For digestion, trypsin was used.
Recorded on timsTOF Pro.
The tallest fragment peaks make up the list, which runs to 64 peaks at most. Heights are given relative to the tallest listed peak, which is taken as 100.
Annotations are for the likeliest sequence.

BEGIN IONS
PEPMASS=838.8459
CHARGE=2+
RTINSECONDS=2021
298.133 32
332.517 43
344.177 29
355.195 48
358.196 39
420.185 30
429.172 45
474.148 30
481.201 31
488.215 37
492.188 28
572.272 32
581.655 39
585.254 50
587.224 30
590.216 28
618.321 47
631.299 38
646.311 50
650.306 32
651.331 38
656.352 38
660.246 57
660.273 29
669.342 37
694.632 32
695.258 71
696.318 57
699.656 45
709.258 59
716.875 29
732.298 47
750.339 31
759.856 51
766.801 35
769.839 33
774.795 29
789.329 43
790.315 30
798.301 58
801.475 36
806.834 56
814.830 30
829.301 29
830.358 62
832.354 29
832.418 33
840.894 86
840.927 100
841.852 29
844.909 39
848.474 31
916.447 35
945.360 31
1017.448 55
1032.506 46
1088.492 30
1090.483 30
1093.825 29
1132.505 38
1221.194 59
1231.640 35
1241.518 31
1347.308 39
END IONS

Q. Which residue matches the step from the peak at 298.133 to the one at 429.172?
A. Taking the difference yields 131.039, in agreement with methionine (M), residue mass 131.040.

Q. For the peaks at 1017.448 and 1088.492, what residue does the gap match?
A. Here the gap is 71.044, a match for alanine (A) with its residue mass of 71.037.

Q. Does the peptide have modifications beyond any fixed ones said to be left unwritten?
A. Yes, it bears carbamidomethylation on C5.

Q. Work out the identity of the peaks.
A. 298.133 -> b3, 429.172 -> b4, 587.224 -> b10^2, 618.321 -> y5, 660.246 -> b6, 709.258 -> b12^2, 790.315 -> y13^2, 830.358 -> p-17^2, 1017.448 -> y8, 1088.492 -> y9

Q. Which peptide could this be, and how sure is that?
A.
- PAEMC(cam)AHFDNDEIK (99%)

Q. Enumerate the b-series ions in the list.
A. b3, b4, b6, b10 and b12.

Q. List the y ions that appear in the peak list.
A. y5, y8, y9 and y13.

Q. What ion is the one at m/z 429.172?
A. m/z 429.172 represents b4, namely the first 4 residues (PAEM), charge 1+.

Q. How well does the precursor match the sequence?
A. The calculated m/z is 838.8558, so the error is -11.8 ppm.